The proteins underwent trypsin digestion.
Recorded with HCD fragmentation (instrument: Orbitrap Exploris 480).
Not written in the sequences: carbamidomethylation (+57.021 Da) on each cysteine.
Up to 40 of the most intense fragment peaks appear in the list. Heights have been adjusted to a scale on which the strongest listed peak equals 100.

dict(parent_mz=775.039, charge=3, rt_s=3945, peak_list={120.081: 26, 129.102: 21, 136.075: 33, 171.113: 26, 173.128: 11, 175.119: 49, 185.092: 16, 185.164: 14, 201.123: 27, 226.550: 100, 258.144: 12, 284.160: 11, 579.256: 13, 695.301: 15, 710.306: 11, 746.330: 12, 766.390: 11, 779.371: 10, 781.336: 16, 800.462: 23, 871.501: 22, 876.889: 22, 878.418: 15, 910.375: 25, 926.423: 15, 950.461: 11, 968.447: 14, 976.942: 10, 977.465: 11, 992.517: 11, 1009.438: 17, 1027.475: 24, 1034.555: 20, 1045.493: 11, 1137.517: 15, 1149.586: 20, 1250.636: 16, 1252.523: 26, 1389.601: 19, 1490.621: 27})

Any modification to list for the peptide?
None.

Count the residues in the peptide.
It has 21 residues.

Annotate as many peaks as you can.
y1 (175.12) | imm. Y (136.08) | y13 (1490.62) | int. VT (201.12) | y11 (1252.52) | b2 (171.11) | y8 (910.38) | y18^2 (1027.48) | y15^2 (876.89) | y12 (1389.60) | y9 (1009.44) | y7 (781.34) | y12^2 (695.30) | y16^2 (926.42) | y10 (1137.52) | y17-17^2 (968.45) | y5 (579.26) | int. GVT (258.14) | int. VT-28 (173.13) | y6 (710.31) | y17^2 (976.94)

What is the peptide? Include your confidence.
#1 LGVTTVYVTHDQVEAMTMGDR (99%)

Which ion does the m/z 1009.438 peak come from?
m/z 1009.438 corresponds to y9, i.e. the last 9 residues (VEAMTMGDR), charge 1+.

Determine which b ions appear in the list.
b2.